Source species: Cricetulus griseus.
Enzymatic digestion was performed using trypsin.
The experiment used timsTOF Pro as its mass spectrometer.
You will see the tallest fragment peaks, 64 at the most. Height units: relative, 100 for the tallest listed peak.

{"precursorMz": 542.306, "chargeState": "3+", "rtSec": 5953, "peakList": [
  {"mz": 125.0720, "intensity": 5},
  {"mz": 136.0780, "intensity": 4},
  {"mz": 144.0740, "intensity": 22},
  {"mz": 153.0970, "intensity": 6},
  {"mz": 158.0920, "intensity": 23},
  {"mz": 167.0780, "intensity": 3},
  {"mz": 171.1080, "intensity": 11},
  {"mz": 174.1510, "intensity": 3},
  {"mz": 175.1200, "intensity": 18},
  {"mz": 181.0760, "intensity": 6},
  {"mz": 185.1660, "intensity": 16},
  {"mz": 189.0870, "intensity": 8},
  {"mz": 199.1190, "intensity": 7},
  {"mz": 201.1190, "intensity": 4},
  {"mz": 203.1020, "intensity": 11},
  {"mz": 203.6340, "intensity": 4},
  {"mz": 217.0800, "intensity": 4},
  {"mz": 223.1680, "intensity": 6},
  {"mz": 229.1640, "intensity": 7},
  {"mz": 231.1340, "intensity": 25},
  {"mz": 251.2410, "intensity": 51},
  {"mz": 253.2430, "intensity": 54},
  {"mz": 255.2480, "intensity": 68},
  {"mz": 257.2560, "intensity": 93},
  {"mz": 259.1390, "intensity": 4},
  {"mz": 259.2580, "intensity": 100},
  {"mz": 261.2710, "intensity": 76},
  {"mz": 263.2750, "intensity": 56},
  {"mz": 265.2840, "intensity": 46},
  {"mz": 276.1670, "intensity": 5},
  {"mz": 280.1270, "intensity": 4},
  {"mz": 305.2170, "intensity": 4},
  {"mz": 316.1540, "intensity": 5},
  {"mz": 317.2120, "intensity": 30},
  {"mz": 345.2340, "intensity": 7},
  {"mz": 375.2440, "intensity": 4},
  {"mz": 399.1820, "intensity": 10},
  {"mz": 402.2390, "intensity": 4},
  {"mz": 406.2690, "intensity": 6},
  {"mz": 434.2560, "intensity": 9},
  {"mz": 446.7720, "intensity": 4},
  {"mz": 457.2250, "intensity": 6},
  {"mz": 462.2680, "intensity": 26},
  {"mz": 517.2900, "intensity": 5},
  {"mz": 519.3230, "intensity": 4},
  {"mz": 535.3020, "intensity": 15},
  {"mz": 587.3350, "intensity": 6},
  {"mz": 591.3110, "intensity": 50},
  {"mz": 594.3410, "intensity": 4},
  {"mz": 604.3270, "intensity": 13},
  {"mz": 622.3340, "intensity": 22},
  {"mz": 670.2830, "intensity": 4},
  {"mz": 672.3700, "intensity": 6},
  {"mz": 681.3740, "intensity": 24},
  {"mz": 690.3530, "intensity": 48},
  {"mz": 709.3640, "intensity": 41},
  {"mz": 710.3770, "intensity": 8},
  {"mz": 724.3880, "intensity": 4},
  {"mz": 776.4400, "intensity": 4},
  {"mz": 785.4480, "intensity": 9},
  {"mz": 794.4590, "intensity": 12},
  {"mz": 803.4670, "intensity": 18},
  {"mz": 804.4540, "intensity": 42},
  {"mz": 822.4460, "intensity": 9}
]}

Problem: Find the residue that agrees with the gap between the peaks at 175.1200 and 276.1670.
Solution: The two peaks differ by 101.0470; this matches threonine (T), residue mass 101.0477.

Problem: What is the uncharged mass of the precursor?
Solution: It comes to 1623.896 Da, via (m/z − 1.00728) × 3.

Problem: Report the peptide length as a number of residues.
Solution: A total of 12 residues.

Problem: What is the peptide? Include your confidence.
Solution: [TMTpro]-ETSSILVESVTR 0.99

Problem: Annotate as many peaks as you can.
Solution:
| m/z | ion |
|---|---|
| 158.0920 | y1-NH3 |
| 175.1200 | y1 |
| 259.1390 | y2-NH3 |
| 276.1670 | y2 |
| 305.2170 | tag ion |
| 402.2390 | y7^2 |
| 406.2690 | a1 |
| 434.2560 | b1 |
| 462.2680 | y4 |
| 517.2900 | b2-H2O |
| 535.3020 | b2 |
| 587.3350 | y11-H2O^2 |
| 591.3110 | y5 |
| 594.3410 | a3 |
| 604.3270 | b3-H2O |
| 622.3340 | b3 |
| 672.3700 | y6-H2O |
| 681.3740 | a4 |
| 709.3640 | b4 |
| 785.4480 | y7-H2O |
| 794.4590 | a5 |
| 803.4670 | y7 |
| 804.4540 | b5-H2O |
| 822.4460 | b5 |

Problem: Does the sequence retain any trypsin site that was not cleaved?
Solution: Missed cleavages: none.

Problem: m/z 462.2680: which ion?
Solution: For m/z 462.2680, the assignment is y4: the last 4 residues (SVTR), charge 1+.

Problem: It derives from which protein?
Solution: Filamin, beta (Flnb, G3HFM4), residues 2484 to 2495; it is shared, with other genes numbering 1.

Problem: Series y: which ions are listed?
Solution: y1, y2, y4, y5 and y7.